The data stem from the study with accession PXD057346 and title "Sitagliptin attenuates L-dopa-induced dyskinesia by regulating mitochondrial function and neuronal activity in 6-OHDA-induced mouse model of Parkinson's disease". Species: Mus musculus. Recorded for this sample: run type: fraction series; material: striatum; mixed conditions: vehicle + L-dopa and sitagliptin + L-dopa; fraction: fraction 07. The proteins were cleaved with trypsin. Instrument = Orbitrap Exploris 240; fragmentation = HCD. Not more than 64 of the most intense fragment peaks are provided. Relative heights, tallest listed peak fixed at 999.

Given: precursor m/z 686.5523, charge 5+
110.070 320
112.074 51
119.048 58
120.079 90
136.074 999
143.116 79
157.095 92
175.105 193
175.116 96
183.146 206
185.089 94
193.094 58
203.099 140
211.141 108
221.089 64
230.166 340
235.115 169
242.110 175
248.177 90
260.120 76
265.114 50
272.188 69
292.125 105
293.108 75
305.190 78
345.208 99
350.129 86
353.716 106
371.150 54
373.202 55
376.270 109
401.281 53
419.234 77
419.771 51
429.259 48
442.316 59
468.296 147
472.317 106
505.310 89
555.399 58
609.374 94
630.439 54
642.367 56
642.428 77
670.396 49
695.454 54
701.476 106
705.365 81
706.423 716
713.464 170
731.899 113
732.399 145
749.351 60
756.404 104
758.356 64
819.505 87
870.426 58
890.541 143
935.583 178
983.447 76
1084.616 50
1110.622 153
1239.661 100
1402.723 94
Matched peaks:
m/z 175.116: y1 +R
m/z 401.281: y3 +IL
m/z 472.317: y4 +A
m/z 609.374: y5 +H
m/z 305.190: y5^2+
m/z 706.423: y6 +P
m/z 353.716: y6^2+
m/z 819.505: y7 +L
m/z 890.541: y8 +A
m/z 1110.622: y10 +GY
m/z 1239.661: y11 +E
m/z 1402.723: y12 +Y
m/z 157.095: int(GV)
m/z 183.146: int(PI-28)
m/z 193.094: int(GY-28)
m/z 211.141: int(PI)
m/z 221.089: int(GY)
m/z 235.115: int(PH)
m/z 265.114: int(YE-28)
m/z 292.125: int(GYA)
m/z 293.108: int(YE)
m/z 350.129: int(YEG)
m/z 419.234: int(ALPH)
m/z 110.070: H immonium
m/z 136.074: Y immonium
m/z 230.166: whole tag
Putative peptide: [TMT6plex]-TTGIVM[Oxidation]DSGDGVTHTVPIYEGYALPHAILR [highly likely]
Modified residues: a TMT 6/10/11-plex tag on the N-terminus and oxidation on M6; Elemental formula: C150[13C]4H243N38[15N]O47S; Share of listed intensity explained: 57%; Bond coverage: 10 of 29; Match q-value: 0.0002; Precursor neutral mass: 3427.725 Da